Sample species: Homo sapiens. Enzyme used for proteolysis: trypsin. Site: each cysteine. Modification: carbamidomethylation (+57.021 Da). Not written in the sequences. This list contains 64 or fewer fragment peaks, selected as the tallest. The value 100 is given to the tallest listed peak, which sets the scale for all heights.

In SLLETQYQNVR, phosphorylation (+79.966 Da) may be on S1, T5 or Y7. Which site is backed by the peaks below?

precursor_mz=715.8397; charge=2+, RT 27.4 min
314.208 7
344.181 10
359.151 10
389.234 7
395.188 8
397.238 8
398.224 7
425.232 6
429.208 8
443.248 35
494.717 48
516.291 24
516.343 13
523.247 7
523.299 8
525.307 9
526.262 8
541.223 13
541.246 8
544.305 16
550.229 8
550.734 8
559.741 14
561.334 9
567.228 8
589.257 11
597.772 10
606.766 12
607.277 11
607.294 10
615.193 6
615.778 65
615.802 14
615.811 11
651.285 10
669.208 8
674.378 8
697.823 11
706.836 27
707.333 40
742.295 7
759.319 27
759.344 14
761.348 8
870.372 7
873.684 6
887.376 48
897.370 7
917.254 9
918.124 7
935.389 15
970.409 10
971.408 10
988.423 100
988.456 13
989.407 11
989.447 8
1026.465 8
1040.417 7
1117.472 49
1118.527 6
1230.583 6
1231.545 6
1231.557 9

Localization to Y7 is in line with b5 at 544.305, y5 at 759.319 and y6 at 887.376; localization to T5 is not. When tested against y9²⁺ at 615.778, y7 at 988.423 and y8 at 1117.472, the placement at Y7 holds and the placement at S1 does not. Site = Y7; peptide = SLLETQY[Phospho]QNVR.

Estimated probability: 99%
Fragment annotation: b3 314.21, int(LET) 344.18, b4-H2O 425.23, b4 443.25, y7²⁺ 494.72, y4 516.29, b5 544.31, y8-H2O²⁺ 550.23, y8-NH3²⁺ 550.73, y9-H2O²⁺ 606.77, y9-NH3²⁺ 607.28, y9²⁺ 615.78, prec-H2O²⁺ 706.84, prec-NH3²⁺ 707.33, y5-NH3 742.30, y5 759.32, y6 887.38, b7-H2O 897.37, y7-H2O 970.41, y7-NH3 971.41, y7 988.42, y8 1117.47